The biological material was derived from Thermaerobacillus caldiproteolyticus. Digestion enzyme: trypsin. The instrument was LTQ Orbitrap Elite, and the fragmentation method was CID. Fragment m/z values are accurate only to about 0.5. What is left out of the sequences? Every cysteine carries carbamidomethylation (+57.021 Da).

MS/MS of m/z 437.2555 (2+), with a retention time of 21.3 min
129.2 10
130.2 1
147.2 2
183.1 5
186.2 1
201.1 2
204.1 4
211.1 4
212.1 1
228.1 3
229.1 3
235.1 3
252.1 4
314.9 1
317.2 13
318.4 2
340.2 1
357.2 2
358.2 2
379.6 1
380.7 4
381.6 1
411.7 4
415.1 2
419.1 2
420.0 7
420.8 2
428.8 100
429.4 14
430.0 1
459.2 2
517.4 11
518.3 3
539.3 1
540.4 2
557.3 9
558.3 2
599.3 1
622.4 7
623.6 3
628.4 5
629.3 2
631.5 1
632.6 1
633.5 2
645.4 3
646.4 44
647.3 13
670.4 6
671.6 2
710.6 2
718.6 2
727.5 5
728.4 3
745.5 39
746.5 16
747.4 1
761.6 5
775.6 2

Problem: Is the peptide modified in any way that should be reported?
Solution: Nope.

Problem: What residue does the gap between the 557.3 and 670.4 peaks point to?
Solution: The residue mass of leucine or isoleucine (L/I) is 113.1, which matches the gap of 113.1.

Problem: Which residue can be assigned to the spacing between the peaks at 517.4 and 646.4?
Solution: It works out to 129.0, which fits glutamate (E) (residue mass 129.0).

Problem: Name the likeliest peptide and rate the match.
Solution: KVEAELGK (confidence 99%)

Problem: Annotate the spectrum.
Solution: 129.2 y1-H2O | 204.1 y2 | 211.1 b2-NH3 | 228.1 b2 | 317.2 y3 | 357.2 b3 | 517.4 y5 | 518.3 y5 M+1 | 557.3 b5 | 558.3 b5 M+1 | 628.4 y6-H2O | 629.3 y6-H2O M+1 | 646.4 y6 | 647.3 y6 M+1 | 670.4 b6 | 671.6 b6 M+1 | 745.5 y7 | 746.5 y7 M+1

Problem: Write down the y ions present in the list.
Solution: y2, y3, y5, y6 and y7.

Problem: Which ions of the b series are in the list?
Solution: b2, b3, b5 and b6.

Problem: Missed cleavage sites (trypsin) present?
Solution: The number of missed sites is 1: after K1.

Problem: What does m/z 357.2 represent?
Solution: Ion b3 is the peak at m/z 357.2: the first 3 residues (KVE), charge 1+.